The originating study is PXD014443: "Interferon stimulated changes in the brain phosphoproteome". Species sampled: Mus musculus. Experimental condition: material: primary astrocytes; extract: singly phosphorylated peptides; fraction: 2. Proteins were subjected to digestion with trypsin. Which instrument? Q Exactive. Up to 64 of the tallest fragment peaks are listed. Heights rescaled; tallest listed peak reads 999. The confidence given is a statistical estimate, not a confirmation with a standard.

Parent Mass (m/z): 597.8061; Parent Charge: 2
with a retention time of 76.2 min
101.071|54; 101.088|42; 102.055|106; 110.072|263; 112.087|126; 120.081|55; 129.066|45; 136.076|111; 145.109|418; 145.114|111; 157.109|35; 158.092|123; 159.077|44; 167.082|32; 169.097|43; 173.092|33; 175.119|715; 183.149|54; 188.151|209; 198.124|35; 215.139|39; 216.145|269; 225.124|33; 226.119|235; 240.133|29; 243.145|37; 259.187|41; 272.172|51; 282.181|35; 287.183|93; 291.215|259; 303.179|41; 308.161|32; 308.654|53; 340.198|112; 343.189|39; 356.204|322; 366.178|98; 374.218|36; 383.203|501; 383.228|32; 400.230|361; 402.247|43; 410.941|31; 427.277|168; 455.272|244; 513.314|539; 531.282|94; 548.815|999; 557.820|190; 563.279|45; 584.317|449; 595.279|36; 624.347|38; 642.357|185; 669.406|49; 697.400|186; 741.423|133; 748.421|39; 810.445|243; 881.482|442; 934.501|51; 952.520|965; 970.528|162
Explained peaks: 175.119 is y1 +R, 303.179 is y2 +Q, 400.230 is y3 +P, 513.314 is y4 +L, 642.357 is y5 +E, 741.423 is y6 +V, 216.145 is b1 +(itraq4)-A, 287.183 is b2 +A, 157.109 is y1-H2O, 158.092 is y1-NH3, 383.203 is y3-NH3, 624.347 is y5-H2O, 810.445 is y7-H3PO4, 881.482 is y8-H3PO4, 356.204 is b3-H3PO4, 455.272 is b4-H3PO4, 584.317 is b5-H3PO4, 697.400 is b6-H3PO4, 188.151 is a1, 259.187 is a2, 548.815 is parent-H3PO4++, 198.124 is int(PQ-CO), 226.119 is int(PQ), 101.071 is imm(Q), 102.055 is imm(E), 112.087 is imm(R-NH3), 145.109 is intact tag
Proposed peptide: (itraq4)-AAS(ph)VELPQR
Match probability: 0.99
Other contenders: none close
PTMs: an iTRAQ 4-plex tag on the N-terminus and phosphorylation on S3
Error: +4.1 ppm
Measured neutral mass: 1193.598 Da
Order not shown by the fragments: none